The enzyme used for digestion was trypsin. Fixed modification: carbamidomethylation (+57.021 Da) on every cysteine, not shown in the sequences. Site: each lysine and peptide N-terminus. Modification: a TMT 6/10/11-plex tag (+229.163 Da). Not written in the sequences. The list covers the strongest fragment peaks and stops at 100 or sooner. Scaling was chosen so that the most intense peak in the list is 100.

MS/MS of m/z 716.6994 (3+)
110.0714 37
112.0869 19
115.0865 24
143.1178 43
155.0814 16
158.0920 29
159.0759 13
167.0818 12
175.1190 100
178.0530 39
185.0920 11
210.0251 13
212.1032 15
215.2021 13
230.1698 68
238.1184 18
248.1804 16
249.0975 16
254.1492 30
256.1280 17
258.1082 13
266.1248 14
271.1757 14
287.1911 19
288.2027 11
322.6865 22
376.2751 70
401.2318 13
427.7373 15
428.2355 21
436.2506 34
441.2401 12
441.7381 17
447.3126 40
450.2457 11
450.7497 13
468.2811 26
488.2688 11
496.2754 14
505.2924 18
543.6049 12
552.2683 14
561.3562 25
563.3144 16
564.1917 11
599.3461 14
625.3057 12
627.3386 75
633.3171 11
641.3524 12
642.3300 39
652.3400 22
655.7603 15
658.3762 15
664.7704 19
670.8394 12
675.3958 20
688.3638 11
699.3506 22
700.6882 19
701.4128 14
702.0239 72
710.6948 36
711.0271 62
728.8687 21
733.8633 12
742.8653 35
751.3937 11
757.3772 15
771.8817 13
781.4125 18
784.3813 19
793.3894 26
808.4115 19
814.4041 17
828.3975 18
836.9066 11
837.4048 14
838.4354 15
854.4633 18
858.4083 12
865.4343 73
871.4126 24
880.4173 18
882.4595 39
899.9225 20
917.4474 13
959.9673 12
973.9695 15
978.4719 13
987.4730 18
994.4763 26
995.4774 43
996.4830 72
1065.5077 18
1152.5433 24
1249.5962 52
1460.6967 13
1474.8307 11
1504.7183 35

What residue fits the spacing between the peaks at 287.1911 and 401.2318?
The spacing of 114.0407 matches asparagine (N), whose residue mass is 114.0429.

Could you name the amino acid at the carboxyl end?
R (arginine).

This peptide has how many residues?
Number of residues: 20.

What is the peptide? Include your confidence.
GNSRPGTPSAEGGSTSSTLR
Certainty: firm, 99%

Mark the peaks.
112.0869 = Imm-R-NH3, 155.0814 = internal-PG, 158.0920 = y1-NH3, 159.0759 = internal-GT, 167.0818 = internal-PS-H2O, 175.1190 = y1, 185.0920 = internal-PS, 230.1698 = cleaved tag, 238.1184 = internal-PGT-H2O, 256.1280 = internal-PGT, 258.1082 = internal-AEG, 271.1757 = y2-NH3, 287.1911 = b1, 288.2027 = y2, 322.6865 = b4++, 401.2318 = b2, 441.2401 = b7-H2O++, 441.7381 = b7-NH3++, 450.2457 = b7++, 488.2688 = b3, 563.3144 = y5, 625.3057 = y13++, 627.3386 = b4-NH3, 633.3171 = b11-H2O++, 642.3300 = b11++, 670.8394 = b12++, 699.3506 = b13++, 710.6948 = precursor-H2O+++, 711.0271 = precursor-NH3+++, 733.8633 = b14-H2O++, 742.8653 = b14++, 751.3937 = y7, 781.4125 = b6-NH3, 784.3813 = b15-H2O++, 793.3894 = b15++, 808.4115 = y8, 828.3975 = b16-NH3++, 836.9066 = b16++, 837.4048 = b16++ iso1, 865.4343 = y9, 871.4126 = b17-H2O++, 880.4173 = b17++, 882.4595 = b7-NH3, 978.4719 = b19-H2O++, 987.4730 = b19++, 994.4763 = y10, 1065.5077 = y11, 1152.5433 = y12, 1249.5962 = y13, 1504.7183 = y16

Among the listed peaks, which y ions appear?
y1, y2, y5, y7, y8, y9, y10, y11, y12, y13 and y16.

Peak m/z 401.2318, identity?
The ion b2 accounts for m/z 401.2318: the first 2 residues (GN), charge 1+.

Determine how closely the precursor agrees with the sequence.
That is an error of -0.3 ppm, since the calculated m/z is 716.6996.